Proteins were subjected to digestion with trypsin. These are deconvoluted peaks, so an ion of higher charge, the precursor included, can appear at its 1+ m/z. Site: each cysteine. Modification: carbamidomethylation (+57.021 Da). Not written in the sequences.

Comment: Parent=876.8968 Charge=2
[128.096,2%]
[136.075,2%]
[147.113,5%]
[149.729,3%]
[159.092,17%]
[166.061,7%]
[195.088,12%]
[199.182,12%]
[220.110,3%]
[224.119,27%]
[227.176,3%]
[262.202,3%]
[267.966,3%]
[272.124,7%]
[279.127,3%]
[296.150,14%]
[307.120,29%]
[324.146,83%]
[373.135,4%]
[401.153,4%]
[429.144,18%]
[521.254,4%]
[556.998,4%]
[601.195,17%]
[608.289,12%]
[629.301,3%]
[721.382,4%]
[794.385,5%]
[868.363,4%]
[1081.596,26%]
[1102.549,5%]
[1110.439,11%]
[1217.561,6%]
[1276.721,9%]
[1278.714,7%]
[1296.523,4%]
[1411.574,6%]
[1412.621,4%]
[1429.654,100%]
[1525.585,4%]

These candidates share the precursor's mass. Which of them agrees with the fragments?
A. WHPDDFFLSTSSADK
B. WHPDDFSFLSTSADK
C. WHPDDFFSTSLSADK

The answer is B, WHPDDFSFLSTSADK. A count of matched b and y ions gives 6 for A, 8 for B and 6 for C.

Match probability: 99%
Fragment assignments:
147.113	y1
159.092	immonium W
296.150	a2
324.146	b2
521.254	y5
608.289	y6
721.382	y7
1102.549	y10
1217.561	y11
1412.621	y13-NH3
1429.654	y13